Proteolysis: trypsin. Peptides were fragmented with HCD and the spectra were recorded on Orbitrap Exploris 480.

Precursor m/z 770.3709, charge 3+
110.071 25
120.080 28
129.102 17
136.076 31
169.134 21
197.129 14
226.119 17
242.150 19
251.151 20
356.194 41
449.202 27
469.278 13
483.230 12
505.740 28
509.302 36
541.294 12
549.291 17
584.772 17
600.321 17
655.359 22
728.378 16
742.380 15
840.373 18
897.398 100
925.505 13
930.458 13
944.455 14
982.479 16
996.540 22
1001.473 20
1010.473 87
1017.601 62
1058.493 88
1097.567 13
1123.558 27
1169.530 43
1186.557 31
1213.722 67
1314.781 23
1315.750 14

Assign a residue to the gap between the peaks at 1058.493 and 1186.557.
Gap: 128.064 | Match: glutamine (Q) | Residue mass: 128.059

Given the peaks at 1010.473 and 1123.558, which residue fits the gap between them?
The distance between the peaks is 113.085, which fits the residue mass of leucine or isoleucine (L/I), 113.084.

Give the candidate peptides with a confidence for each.
SFHSFYQLLQGGSEQMLHSL 0.99

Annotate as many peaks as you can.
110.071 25 imm H
120.080 28 imm F
129.102 17 ?
136.076 31 imm Y
169.134 21 ?
197.129 14 ?
226.119 17 ?
242.150 19 QL internal
251.151 20 LH internal
356.194 41 y3
449.202 27 b7^2+
469.278 13 y4
483.230 12 ?
505.740 28 b8^2+
509.302 36 ?
541.294 12 ?
549.291 17 ?
584.772 17 y11-H2O^2+
600.321 17 y5
655.359 22 ?
728.378 16 y6
742.380 15 ?
840.373 18 ?
897.398 100 b7
925.505 13 ?
930.458 13 ?
944.455 14 y8
982.479 16 a8
996.540 22 ?
1001.473 20 y9
1010.473 87 b8
1017.601 62 ?
1058.493 88 y10
1097.567 13 ?
1123.558 27 b9
1169.530 43 y11-NH3
1186.557 31 y11
1213.722 67 ?
1314.781 23 ?
1315.750 14 ?

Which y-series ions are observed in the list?
y3, y4, y5, y6, y8, y9, y10 and y11.

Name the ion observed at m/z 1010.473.
mz=1010.473; ion=b8; description=the first 8 residues (SFHSFYQL), charge 1+

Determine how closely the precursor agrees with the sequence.
Theoretical m/z = 770.3722, thus error = -1.6 ppm.

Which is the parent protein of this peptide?
Unconventional myosin-Id (Myo1d, Q5SYD0), residues 200 to 219.